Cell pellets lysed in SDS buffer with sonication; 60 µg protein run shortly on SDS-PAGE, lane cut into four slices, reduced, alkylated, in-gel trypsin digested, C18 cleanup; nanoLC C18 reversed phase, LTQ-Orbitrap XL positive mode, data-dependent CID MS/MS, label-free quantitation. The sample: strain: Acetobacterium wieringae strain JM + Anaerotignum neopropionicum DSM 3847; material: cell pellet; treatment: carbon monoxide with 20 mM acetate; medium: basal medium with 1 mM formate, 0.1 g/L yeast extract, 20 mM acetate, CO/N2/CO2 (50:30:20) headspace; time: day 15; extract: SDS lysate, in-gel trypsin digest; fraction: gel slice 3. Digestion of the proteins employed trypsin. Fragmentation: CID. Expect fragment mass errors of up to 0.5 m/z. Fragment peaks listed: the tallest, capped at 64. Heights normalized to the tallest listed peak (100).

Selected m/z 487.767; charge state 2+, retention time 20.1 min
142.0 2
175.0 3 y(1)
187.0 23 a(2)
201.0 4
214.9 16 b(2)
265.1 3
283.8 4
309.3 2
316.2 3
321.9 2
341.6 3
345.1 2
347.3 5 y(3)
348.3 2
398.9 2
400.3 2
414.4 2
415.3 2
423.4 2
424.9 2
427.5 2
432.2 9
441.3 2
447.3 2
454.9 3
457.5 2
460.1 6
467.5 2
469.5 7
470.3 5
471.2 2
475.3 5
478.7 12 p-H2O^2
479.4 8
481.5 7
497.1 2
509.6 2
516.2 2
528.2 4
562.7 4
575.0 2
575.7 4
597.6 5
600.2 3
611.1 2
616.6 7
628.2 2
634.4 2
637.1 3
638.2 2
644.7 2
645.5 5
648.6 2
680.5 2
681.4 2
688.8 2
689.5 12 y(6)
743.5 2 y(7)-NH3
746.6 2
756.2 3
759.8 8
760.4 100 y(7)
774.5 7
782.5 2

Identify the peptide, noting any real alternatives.
TIANDITAR
Match confidence: high, 99%
Competing matches: -